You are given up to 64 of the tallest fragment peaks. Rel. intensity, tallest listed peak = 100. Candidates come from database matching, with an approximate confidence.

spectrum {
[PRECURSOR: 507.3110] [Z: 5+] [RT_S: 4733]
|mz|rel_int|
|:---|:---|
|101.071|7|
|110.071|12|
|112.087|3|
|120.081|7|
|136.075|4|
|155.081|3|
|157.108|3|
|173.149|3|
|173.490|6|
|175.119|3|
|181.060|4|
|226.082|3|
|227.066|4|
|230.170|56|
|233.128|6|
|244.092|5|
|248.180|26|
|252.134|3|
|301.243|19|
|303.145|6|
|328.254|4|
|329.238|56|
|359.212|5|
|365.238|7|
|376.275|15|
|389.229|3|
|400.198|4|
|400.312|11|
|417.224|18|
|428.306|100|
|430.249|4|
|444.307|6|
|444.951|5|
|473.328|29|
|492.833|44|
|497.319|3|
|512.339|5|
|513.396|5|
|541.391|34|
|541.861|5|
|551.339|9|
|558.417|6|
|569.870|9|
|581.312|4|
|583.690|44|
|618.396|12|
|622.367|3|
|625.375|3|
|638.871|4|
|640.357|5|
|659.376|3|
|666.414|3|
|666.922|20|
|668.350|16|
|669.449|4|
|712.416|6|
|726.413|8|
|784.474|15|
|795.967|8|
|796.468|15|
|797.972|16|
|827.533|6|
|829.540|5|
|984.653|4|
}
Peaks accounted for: {"y1 +K[TMT6plex]": 376.275, "y2 +P": 473.328, "y4²⁺ +GK[TMT6plex]": 444.307, "y5 +P": 984.653, "y5²⁺": 492.833, "y7²⁺ +GP": 569.870, "y8²⁺ +P": 618.396, "y9²⁺ +P": 666.922, "y9³⁺": 444.951, "y11³⁺ +YR": 551.339, "y12³⁺ +P": 583.690, "b1 +[TMT6plex]-V": 329.238, "b2 +V": 428.306, "b3 +I": 541.391, "b4 +Q": 669.449, "b5 +D": 784.474, "b11²⁺": 726.413, "a1": 301.243, "a2": 400.312, "a3": 513.396, "internal PG": 155.081, "internal QD": 244.092, "internal PPG": 252.134, "internal PYR": 417.224, "internal PGK[TMT6plex]": 512.339, "internal PYRPPG": 668.350, "Q immonium": 101.071, "R-NH3 immonium": 112.087, "Y immonium": 136.075, "tag ion": 230.170}
Assignment: [TMT6plex]-VVIQDPYRPPGPPGK[TMT6plex]PK[TMT6plex] - almost certain, 99%
Formula: C110[13C]12H197N26[15N]3O28
Monoisotopic mass: 2531.5196 Da
Error: -0.4 ppm
Matched intensity: 73%
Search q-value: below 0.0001

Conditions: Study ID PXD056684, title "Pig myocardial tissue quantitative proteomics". Taxonomy: Sus scrofa domesticus. Sample details: strain: Large White; material: myocardial tissue. Digestion was done with trypsin. Instrument and fragmentation method: Orbitrap Fusion, HCD.